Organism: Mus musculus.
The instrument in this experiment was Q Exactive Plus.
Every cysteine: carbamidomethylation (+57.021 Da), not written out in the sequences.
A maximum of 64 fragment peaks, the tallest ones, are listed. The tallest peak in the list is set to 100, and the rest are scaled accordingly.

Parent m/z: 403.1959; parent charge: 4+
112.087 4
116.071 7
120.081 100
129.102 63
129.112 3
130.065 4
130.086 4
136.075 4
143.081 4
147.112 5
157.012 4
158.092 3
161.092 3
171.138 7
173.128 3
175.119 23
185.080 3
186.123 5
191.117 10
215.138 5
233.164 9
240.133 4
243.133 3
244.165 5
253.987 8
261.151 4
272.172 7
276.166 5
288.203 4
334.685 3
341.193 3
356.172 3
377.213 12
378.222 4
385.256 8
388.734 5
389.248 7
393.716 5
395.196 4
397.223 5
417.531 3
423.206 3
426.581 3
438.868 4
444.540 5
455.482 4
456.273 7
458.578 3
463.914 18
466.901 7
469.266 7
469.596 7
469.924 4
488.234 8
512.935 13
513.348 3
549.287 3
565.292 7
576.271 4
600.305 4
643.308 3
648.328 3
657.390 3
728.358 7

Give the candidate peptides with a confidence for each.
{"FLENHEKM[+15.9949]TSTTR": 0.98}

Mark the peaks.
112.09,imm R-NH3
120.08,imm F
129.11,imm R
158.09,y_1-NH3
175.12,y_1
233.16,a_2
276.17,y_2
377.21,y_3
378.22,y_3 13C
395.20,HEK internal
488.23,y_12+++
565.29,y_5
648.33,y_6-CH4SO

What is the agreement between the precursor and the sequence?
Error -1.3 ppm vs. calculated m/z 403.1964.